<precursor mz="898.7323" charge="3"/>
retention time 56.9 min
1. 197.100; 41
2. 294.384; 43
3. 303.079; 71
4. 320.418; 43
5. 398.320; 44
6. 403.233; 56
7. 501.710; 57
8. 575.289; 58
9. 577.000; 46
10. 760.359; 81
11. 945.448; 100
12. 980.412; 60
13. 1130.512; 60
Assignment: (ac)-AEQAHSQGQGQSQGQGQGQGQGDVER
Chance of being right: 60%
Next best: other, 40%
Annotated peaks: y3 (403.233); y5 (575.289); y7 (760.359); y9 (945.448); y11 (1130.512)

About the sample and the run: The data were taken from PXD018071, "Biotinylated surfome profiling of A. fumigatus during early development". Biological source: Aspergillus fumigatus CEA10. Recorded for this sample: strain: CEA10; extract: SDS buffer extract. Protease: trypsin. The data come from Q Exactive HF.